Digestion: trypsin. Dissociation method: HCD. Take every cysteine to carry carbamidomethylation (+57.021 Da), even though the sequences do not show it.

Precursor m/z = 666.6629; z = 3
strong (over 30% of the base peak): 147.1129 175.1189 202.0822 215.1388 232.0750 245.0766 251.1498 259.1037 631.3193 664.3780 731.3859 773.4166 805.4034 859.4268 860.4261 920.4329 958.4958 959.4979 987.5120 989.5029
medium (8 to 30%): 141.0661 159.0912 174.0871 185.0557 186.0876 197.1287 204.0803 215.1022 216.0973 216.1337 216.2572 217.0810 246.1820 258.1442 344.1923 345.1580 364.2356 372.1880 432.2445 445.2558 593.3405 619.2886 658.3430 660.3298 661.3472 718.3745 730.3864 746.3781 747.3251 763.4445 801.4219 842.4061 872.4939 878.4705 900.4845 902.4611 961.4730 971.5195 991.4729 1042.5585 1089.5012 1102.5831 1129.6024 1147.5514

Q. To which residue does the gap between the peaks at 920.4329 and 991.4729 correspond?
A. A residue mass of 71.0371, that of alanine (A), matches the observed gap of 71.0400.

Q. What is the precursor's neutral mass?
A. The neutral mass is 1996.967 Da, from (m/z − 1.00728) × 3.

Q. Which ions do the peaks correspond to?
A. 147.1129 is y1, 246.1820 is y2, 251.1498 is b2, 364.2356 is b3, 432.2445 is y4, 593.3405 is b6, 661.3472 is y6, 664.3780 is b7, 718.3745 is y7, 763.4445 is b8, 805.4034 is y8, 878.4705 is b9, 920.4329 is y9, 989.5029 is b10-H2O, 991.4729 is y10

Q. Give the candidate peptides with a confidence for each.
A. LHLTGAAVDEADSGTQGEVK (99%)
Likely also present: NSGLVEVGENGVR (2+), giving 175.1189 is y1, 202.0822 is b2, 259.1037 is b3, 372.1880 is b4, 631.3193 is y6, 730.3864 is y7, 859.4268 is y8, 958.4958 is y9